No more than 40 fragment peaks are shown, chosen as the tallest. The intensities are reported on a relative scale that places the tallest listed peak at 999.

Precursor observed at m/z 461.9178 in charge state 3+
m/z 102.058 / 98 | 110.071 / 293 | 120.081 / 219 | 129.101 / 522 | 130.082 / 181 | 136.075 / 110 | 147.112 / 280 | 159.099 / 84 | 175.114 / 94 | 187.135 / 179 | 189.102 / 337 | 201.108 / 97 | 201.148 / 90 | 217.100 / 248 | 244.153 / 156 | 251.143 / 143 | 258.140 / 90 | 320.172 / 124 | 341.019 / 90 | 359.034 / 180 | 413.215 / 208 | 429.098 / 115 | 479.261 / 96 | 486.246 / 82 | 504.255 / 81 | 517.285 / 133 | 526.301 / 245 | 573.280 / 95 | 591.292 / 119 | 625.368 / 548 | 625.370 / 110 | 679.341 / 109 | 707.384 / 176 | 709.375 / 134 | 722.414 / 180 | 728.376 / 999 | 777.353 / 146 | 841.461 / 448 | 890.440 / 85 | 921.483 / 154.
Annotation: 147.112 [y1+] | 722.414 [y6+] | 320.172 [b2+] | 504.255 [b4+] | 591.292 [b5+] | 777.353 [b7+] | 890.440 [b8+] | 129.101 [y1-H2O+] | 486.246 [b4-H2O+] | 573.280 [b5-H2O+] | 479.261 [int N[+0.9840]LHL] | 110.071 [Imm-H] | 136.075 [Imm-Y]
What it could be:
  RYPSSAN[+0.9840]LHLPK 99%
Formula: C62H98N18O18
Precursor error: +0.7 ppm
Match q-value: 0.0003
Measured neutral mass: 1382.732 Da
Order not fixed by the main ion series: R1-Y2, P3-S4, H9-P11

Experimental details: Digestion of the proteins employed trypsin.